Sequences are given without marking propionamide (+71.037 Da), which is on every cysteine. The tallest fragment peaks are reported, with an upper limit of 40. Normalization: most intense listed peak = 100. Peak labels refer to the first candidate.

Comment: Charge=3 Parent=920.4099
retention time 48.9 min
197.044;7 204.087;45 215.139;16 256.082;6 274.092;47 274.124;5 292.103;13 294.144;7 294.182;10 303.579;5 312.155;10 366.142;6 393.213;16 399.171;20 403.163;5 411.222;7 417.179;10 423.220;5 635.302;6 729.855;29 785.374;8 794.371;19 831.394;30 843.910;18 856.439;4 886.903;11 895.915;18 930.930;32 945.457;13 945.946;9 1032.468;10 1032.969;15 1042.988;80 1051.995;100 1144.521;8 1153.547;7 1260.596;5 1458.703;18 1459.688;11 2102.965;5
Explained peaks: y2 +FK = 294.182, y3 +E = 423.220, y5 +PD = 635.302, y10 = 1260.596, y12 +PT = 1458.703, y12^2 = 729.855, y13^2 +E = 794.371, y14^2 +V = 843.910, y15^2 +C = 930.930, b3 +ELC = 417.179, y13-H2O^2 = 785.374, b3-H2O = 399.171, a2 = 215.139, HexNAc = 204.087, NeuAc-H2O = 274.092, NeuAc = 292.103, HexHexNAc = 366.142, Y0^2 = 1051.995, Y1^2 = 1153.547, Y0 = 2102.965, internal CVE = 403.163
Interpretation: ELCVEPTPRPCTPDEFK + O-linked sugar of composition HexNAc1Hex1NeuAc1 (+656.228 Da) (site open)
Estimated confidence: 90%
Alternative assignments: none
Neutral mass: 2758.208 Da

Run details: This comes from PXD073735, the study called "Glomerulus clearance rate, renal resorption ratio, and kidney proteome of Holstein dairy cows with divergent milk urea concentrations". The origin of the sample is Bos taurus. Experimental condition: strain: German Holstein; material: kidney cortex and medulla; medium: total mixed ration, 15% crude protein. Proteins were proteolysed with trypsin. The experiment used Q Exactive HF as its mass spectrometer.